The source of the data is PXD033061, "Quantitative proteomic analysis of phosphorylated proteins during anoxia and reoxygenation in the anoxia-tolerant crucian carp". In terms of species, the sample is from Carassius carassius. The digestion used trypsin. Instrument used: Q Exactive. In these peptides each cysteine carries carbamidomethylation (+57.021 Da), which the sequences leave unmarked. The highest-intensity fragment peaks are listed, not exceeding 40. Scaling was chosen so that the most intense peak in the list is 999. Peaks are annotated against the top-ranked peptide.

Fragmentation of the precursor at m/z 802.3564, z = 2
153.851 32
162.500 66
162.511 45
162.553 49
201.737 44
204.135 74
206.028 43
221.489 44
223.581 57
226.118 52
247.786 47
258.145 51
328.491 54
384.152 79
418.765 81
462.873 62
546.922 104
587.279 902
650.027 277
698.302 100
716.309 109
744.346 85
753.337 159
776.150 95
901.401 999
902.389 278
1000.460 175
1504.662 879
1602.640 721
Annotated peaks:
204.135	y2
587.279	y7
716.309	y8
901.401	y10
1000.460	y11
1504.662	y16
698.302	y8-H2O
226.118	b3-H2O
384.152	int PGGGN[Deamidated]
Match: VGSMDNVGQEPGGGN[Deamidated]GK 85%
Modified residues: deamidation on N15; Elemental formula: C63H102N20O27S; Monoisotopic mass: 1602.6944 Da; Intensity explained: 58%; Backbone bonds with an ion: 6 of 16; Protein: Microtubule-associated protein (map4l, A0A6P6JRA5); Residues: 711-727; Measured neutral mass: 1602.698 Da